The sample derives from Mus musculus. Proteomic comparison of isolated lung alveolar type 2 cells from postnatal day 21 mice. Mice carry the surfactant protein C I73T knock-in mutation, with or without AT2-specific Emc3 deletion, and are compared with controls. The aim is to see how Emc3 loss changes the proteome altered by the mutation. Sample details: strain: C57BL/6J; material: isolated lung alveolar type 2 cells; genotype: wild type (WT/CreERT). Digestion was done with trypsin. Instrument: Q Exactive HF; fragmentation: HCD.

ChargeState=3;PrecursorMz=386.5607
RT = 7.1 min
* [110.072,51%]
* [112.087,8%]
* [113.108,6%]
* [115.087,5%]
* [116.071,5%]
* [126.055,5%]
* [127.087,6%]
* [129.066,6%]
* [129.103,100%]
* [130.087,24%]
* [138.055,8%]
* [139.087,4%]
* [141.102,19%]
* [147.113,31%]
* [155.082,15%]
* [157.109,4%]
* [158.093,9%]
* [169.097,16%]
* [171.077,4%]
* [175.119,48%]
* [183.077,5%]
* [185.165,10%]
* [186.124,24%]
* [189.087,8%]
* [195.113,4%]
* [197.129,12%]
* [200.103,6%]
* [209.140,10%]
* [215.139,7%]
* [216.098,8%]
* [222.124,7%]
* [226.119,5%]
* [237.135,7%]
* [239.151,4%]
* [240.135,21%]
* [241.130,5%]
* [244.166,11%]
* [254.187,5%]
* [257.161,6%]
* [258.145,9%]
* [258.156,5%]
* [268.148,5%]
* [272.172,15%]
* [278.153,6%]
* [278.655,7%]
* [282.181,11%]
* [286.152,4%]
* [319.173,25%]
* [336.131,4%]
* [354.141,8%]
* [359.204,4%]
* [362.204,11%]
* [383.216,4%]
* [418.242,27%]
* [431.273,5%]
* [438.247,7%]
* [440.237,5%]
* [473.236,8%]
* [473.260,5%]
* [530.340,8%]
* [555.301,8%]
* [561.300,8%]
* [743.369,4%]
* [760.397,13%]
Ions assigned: y1-H2O at 129.10; y1 at 147.11; y1-NH3 at 130.09; y7 at 760.40; y3 at 362.20; a2 at 185.17; y2-NH3 at 258.15; y5 at 561.30; y4-NH3 at 473.24; y2-H2O at 257.16; y8²⁺ at 473.26; y7-NH3 at 743.37
Rank 1: VLK(+57.02)AQAQSQK
Conf.: 0.80
Not ruled out: (+57.02)-VLKAQAQSQK (0.10)
Too few site-determining ions to place the modification firmly.
Source protein: Large ribosomal subunit protein eL34 (Rpl34, Q9D1R9)
Species: Mus musculus
Precursor neutral mass: 1156.660 Da